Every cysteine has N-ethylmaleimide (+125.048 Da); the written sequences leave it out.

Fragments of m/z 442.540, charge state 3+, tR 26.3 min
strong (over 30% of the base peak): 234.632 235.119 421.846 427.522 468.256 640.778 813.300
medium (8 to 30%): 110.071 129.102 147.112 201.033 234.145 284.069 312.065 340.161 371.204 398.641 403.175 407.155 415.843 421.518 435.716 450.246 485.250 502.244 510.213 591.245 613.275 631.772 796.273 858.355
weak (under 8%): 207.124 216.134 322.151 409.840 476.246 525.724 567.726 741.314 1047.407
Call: CQVMRDPHSK
Estimated confidence: 0.98
Molecular formula: C54H88N18O17S2 | Theoretical neutral mass: 1324.6016 Da | Cleavages seen: 6 of 9 | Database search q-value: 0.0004 | Observed mass: 1324.598 Da | Order not shown by the fragments: C1-Q2, M4-D6
Labelled peaks: 110.07 = immonium H; 129.10 = y(1)-H2O; 147.11 = y(1); 216.13 = y(2)-H2O; 234.15 = y(2); 234.63 = y(4) 2+; 322.15 = int PHS; 371.20 = y(3); 403.18 = int MRD; 435.72 = y(7) 2+; 450.25 = y(4)-H2O; 468.26 = y(4); 476.25 = y(8)-H2O 2+; 485.25 = y(8) 2+; 502.24 = int VMRD; 858.36 = b(6)

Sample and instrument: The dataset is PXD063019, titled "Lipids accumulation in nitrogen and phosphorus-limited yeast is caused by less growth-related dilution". The study's record names Yarrowia lipolytica and Rhodotorula toruloides. Conditions of this sample: strain: IFO0880; material: cells; method: label-free data-dependent acquisition, Orbitrap Fusion Lumos. The protease here was trypsin. Note that fragmentation was by HCD.